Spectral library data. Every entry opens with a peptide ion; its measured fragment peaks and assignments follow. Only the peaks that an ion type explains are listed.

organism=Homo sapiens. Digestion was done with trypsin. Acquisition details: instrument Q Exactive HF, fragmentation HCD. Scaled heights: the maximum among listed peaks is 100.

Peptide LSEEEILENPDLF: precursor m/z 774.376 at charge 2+
120.081(55.2) = F immonium|166.086(44.8) = y1|
173.128(8.0) = a2|183.113(10.2) = b2-18|
185.092(10.2) = PD-28 internal|201.124(19.1) = b2|
212.103(27.1) = NP internal|213.087(100.0) = PD internal|
217.083(13.6) = SE internal|229.118(11.4) = DL internal|
241.083(8.5) = EE-18 internal|243.134(20.6) = EI internal|
244.093(11.0) = EN internal|259.093(24.3) = EE internal|
279.171(32.5) = y2|312.155(13.9) = b3-18|
326.172(50.8) = PDL internal|327.130(23.3) = NPD internal|
346.126(15.7) = SEE internal|354.169(8.6) = EEI-18 internal|
356.218(10.8) = EIL internal|357.177(18.8) = LEN internal|
372.179(17.8) = EEI internal|388.135(14.3) = EEE internal|
440.214(20.4) = NPDL internal|441.200(14.4) = b4-18|
459.211(16.7) = b4|473.241(17.9) = y4-18|
475.168(28.0) = SEEE internal|485.263(8.1) = EEIL internal|
491.251(59.2) = y4|560.258(13.5) = a5|
570.243(40.7) = b5-18|588.252(60.2) = b5|
605.295(17.0) = y5|673.342(14.8) = a6|
683.328(30.7) = b6-18|701.335(49.0) = b6|
814.425(14.9) = b7|943.465(13.6) = b8|
1040.479(9.4) = b9-17|1057.497(14.1) = b9
Estimated confidence: near certain, 99%